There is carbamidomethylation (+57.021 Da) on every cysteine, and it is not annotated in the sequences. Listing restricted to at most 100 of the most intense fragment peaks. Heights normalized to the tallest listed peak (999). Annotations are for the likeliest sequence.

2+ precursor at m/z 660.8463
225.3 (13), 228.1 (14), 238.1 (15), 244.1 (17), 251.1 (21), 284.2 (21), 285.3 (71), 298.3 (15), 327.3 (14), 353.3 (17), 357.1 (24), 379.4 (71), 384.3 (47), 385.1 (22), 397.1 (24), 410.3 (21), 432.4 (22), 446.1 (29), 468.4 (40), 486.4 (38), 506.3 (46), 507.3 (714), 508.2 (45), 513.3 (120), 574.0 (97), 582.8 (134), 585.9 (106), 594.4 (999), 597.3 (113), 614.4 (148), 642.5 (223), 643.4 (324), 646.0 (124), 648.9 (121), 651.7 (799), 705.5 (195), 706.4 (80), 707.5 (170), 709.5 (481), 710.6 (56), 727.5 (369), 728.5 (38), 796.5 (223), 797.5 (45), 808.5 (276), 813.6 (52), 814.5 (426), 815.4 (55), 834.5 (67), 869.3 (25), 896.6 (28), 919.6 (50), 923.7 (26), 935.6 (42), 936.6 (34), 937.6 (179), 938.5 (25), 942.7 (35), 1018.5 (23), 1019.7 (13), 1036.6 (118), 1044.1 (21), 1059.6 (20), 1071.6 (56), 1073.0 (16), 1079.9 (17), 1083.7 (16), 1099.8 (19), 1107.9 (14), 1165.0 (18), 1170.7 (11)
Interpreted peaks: y3 +DGR[Label:13C(6)] at 353.3, y4 +G at 410.3, y5 +P at 507.3, y6 +S at 594.4, y7 +I at 707.5, y8 +T at 808.5, y9 +E at 937.6, y10 +V at 1036.6, y11++ +Q at 582.8, b3 +GVQ at 285.3, b4 +V at 384.3, b5 +E at 513.3, b6 +T at 614.4, b7 +I at 727.5, b8 +S at 814.5, y9-H2O at 919.6, y10-H2O at 1018.5, y11-H2O++ at 574.0, b6-NH3 at 597.3, b7-H2O at 709.5, b8-H2O at 796.5, prec-H2O++ at 651.7, y5 iso1 at 508.2, b7-H2O iso1 at 710.6, b7 iso1 at 728.5, b8 iso1 at 815.4, y9 iso1 at 938.5
Best hit: GVQVETISPGDGR[Label:13C(6)]
Estimated confidence: confident, 99%
Modified residues: a heavy SILAC label on R13
Chemical formula: C48[13C]6H91N17O21
Error: +0.3 ppm
Intensity explained: 73%
Bond coverage: 9 of 12
Protein match: Peptidyl-prolyl cis-trans isomerase FKBP1A (FKBP1A, P62942)

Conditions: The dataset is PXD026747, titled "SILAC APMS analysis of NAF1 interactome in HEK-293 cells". Sampled organism(s): Homo sapiens. Affinity purification of GFP-tagged H/ACA RNP proteins (NAF1, NHP2, GAR1) from inducible HEK293 cells with SILAC labelling against control cells without the tagged protein. The aim is to map the interactome and the assembly intermediates of box H/ACA RNPs. The peptides result from digestion with trypsin. The spectra were recorded on LTQ Orbitrap Elite. Fragment masses are of low resolution, good to about 0.5 m/z.